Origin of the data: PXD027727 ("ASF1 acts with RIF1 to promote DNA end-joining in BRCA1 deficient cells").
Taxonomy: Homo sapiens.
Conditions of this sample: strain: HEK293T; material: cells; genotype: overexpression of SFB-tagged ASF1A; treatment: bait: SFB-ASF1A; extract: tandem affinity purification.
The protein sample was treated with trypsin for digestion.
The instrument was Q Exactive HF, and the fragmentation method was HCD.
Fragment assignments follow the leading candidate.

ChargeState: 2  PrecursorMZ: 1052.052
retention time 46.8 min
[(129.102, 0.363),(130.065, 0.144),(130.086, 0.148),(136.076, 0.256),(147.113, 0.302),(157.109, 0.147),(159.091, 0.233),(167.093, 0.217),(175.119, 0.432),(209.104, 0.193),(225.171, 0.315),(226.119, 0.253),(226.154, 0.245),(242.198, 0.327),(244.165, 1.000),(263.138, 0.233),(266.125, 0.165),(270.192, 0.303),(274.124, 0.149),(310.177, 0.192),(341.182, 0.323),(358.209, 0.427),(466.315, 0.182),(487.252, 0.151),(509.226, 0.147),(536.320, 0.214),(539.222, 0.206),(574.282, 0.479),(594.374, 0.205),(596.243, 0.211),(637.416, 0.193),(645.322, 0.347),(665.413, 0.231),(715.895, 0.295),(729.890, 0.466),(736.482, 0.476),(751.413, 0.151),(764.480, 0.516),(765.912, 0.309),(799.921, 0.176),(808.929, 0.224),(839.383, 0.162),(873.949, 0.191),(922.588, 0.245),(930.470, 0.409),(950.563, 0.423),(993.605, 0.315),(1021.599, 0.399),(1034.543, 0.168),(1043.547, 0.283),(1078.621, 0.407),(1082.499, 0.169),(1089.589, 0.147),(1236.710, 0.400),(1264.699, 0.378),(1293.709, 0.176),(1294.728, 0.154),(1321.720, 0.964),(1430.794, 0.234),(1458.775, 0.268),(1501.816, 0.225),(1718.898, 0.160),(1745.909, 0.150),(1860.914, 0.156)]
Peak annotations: y1 +K (147.113), y2 +P (244.165), y3 +N (358.209), y4 +E (487.252), y5 +S (574.282), y6 +A (645.322), y10 (1082.499), b2 +RI (270.192), b4 +PV (466.315), b5 +Q (594.374), b6 +A (665.413), b7 +V (764.480), b8 +W (950.563), b9 +A (1021.599), b10 +G (1078.621), b11 +W (1264.699), b12 +G (1321.720), b13 +H (1458.775), b13^2 (729.890), b15^2 +AS (808.929), b16 +E (1745.909), b17^2 +N (930.470), y1-H2O (129.102), y1-NH3 (130.086), y2-H2O (226.154), y3-NH3 (341.182), b15-H2O^2 (799.921), a2 (242.198), a6 (637.416), a7 (736.482), a9 (993.605), a11 (1236.710), p-NH3^2 (1043.547), HA internal (209.104), GHA internal (266.125), imm. W (159.091)
Candidate peptides:
1. RIPVQAVWAGWGHASENPK - secure, 99%
Monoisotopic mass: 2102.0810 Da
Bonds covered: 16 of 18
Order not fixed by the main ion series: R1-I2, P3-V4